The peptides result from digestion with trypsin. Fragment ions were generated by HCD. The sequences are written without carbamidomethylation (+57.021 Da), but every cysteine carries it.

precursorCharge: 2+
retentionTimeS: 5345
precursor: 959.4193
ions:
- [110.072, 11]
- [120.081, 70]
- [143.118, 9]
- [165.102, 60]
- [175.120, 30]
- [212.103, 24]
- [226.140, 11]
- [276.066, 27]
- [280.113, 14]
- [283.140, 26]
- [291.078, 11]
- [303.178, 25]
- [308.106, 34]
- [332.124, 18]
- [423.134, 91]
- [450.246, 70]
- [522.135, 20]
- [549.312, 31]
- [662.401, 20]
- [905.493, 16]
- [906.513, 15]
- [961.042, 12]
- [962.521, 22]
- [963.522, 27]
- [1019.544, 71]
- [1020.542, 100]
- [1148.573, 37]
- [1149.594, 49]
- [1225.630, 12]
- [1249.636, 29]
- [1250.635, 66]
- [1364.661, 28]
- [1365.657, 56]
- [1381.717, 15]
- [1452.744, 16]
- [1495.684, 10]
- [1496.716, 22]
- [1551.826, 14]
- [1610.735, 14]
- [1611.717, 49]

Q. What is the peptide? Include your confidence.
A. FCDMDTEGGGWLVFQR
How sure: 99%
Alternatives: n/a

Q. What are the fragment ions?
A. 423.134 [b3], 1019.544 [y9], 120.081 [imm. F], 450.246 [y3], 1148.573 [y10], 308.106 [b2], 549.312 [y4], 175.120 [y1], 1249.636 [y11], 1364.661 [y12], 276.066 [internal CD], 303.178 [y2], 962.521 [y8], 522.135 [internal CDMD], 662.401 [y5], 905.493 [y7], 280.113 [a2], 1610.735 [y14], 1495.684 [y13]

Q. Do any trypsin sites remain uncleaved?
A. Count: 0.

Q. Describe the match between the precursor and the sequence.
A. Error in ppm: +2.9 (calculated m/z 959.4166).